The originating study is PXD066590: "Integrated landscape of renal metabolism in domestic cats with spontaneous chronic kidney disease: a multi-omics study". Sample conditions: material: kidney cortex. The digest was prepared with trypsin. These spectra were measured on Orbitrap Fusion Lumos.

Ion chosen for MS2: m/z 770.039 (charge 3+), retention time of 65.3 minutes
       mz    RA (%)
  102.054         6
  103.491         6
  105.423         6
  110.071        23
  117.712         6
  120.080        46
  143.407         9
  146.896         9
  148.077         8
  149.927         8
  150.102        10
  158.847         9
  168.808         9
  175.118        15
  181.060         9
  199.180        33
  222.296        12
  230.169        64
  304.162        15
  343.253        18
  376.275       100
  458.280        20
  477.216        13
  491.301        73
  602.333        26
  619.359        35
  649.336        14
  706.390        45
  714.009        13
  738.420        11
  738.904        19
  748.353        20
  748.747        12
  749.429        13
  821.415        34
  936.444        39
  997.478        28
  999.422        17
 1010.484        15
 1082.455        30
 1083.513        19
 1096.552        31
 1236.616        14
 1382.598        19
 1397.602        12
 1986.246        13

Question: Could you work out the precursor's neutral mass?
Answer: A neutral mass of 2307.095 Da follows from (m/z − 1.00728) × 3.

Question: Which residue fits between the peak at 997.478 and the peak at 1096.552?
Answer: The peaks are 99.074 apart, matching valine (V) with residue mass 99.068.

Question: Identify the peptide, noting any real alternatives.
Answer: IINNGHSFNVEFDDSQDK(+229.16)
Est. probability: 0.99

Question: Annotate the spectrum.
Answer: 376.28 y1, 491.30 y2, 619.36 y3, 706.39 y4, 821.42 y5, 936.44 y6, 1083.51 y7, 649.34 b6, 997.48 b9, 1096.55 b10, 602.33 y3-NH3, 199.18 a2, 102.05 immonium E, 110.07 immonium H, 120.08 immonium F, 230.17 intact tag